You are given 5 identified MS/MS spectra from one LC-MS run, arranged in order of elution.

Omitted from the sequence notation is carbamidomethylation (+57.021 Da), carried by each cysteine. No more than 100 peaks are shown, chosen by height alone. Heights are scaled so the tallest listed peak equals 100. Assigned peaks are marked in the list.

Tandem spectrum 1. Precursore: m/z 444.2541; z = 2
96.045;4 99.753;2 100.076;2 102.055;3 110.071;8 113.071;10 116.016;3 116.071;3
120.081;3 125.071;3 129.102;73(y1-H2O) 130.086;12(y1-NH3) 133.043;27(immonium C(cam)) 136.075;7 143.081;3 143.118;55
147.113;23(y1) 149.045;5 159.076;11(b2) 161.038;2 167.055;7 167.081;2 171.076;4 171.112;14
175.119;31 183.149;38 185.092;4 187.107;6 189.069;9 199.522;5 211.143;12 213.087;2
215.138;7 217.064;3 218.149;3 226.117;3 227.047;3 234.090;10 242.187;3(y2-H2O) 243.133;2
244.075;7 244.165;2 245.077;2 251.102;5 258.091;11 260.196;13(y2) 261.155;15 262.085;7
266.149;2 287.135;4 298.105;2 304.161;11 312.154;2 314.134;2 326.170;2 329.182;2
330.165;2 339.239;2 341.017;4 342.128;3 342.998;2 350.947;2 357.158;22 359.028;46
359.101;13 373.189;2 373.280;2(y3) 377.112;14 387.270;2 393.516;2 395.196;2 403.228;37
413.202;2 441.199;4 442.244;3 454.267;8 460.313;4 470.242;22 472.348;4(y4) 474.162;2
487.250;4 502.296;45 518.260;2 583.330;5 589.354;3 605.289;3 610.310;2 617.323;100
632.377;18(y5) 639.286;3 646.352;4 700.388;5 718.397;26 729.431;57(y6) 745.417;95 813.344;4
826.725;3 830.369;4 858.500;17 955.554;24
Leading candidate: GTPCVLLK, probable, 90%
Elemental formula: C39H70N10O11S
Theoretical neutral mass: 886.4946 Da
Bonds covered: 6 of 7
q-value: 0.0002
Probable co-eluting peptide: CTDPIKDVVER, 3+, precursor 444.56. Ions: 175.119 is y1 | 262.085 is b2 | 304.161 is y2 | 377.112 is b3 | 403.228 is y3 | 474.162 is b4 | 502.296 is y4 | 617.323 is y5 | 745.417 is y6 | 830.369 is b7 | 858.500 is y7 | 955.554 is y8

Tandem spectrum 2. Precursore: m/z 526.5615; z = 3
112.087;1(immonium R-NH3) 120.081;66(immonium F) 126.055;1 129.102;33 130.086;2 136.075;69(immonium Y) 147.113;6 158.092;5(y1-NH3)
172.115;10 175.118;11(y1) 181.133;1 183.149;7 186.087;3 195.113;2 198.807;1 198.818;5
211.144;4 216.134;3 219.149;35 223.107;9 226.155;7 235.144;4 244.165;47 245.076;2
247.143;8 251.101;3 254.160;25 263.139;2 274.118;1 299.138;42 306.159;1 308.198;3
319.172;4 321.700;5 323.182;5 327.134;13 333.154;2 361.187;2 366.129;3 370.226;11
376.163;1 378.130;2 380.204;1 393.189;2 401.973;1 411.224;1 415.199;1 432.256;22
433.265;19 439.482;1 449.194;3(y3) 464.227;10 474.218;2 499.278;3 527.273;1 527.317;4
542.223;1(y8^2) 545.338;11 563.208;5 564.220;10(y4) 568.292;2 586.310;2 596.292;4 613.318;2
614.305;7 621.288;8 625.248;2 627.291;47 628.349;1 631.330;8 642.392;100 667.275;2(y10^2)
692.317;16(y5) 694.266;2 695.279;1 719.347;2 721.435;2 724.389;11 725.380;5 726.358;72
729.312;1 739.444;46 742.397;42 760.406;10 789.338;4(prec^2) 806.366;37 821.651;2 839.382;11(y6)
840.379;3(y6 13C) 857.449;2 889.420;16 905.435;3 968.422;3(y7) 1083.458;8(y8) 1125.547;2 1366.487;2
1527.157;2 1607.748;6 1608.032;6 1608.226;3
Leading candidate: MISYDEFKDNCR, secure, 99%
Elemental formula: C66H100N18O23S2
Theoretical neutral mass: 1576.6650 Da
Bonds covered: 8 of 11
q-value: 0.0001
Probable co-eluting peptide: FVNAFDDPK, 2+, precursor 526.75. Ions: 147.113 is y1 | 244.165 is y2 | 247.143 is b2 | 361.187 is b3 | 474.218 is y4 | 621.288 is y5 | 806.366 is y7 | 905.435 is y8

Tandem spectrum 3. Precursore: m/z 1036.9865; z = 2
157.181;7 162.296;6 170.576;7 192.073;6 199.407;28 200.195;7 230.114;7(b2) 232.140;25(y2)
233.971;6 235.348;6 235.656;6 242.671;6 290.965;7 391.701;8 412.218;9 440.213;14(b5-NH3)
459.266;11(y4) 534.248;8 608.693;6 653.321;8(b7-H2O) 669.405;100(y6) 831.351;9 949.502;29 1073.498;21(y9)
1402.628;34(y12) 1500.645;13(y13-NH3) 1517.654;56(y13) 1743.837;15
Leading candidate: QTGGIVDSNQCEDPINIGR, probable, 90%
Elemental formula: C83H137N27O33S
Theoretical neutral mass: 2071.9593 Da
Bonds covered: 7 of 18
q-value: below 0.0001

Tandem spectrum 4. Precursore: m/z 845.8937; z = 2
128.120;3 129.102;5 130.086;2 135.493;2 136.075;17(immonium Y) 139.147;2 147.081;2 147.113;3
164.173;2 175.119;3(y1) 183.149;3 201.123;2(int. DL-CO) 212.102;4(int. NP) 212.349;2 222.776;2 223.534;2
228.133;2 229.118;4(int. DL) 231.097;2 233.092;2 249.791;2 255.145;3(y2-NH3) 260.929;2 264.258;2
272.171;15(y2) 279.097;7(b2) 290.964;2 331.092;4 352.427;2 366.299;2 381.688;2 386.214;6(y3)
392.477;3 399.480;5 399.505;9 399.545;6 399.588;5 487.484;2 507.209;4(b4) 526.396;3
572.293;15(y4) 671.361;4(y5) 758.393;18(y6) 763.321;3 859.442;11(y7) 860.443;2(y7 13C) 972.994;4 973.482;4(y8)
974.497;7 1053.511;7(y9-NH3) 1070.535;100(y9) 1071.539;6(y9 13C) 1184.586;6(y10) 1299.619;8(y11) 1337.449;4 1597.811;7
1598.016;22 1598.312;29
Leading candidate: YDLDNPNTSVWNPR, secure, 99%
Elemental formula: C74H107N21O25
Theoretical neutral mass: 1689.7747 Da
Bonds covered: 12 of 13
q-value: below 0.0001

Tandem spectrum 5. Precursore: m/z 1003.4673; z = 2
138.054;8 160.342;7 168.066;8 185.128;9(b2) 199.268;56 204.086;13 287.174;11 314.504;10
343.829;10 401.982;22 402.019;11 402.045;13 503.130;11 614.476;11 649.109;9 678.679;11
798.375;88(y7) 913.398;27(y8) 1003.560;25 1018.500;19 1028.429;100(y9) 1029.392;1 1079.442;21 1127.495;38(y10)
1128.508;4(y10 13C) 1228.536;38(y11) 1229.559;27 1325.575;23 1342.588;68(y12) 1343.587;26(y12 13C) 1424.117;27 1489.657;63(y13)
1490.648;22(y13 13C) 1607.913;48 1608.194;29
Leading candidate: LAFANFNTVDDYSNATSR, probable, 90%
Elemental formula: C87H128N24O31
Theoretical neutral mass: 2004.9177 Da
Bonds covered: 8 of 17
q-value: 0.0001

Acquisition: The biological material was derived from Schistosoma mansoni. Dissected worm fragments were sonicated, denatured with RapiGest, reduced, alkylated and trypsin-digested; 700 ng of peptides per run were separated over a 90 min gradient on a Q Exactive HF in positive mode with Top16 DDA. Sample conditions: material: esophageal fragment of adult worm; time: adult, 45 days after mouse infection. Protein digestion was performed with trypsin. Measurements were performed with Q Exactive HF as the instrument.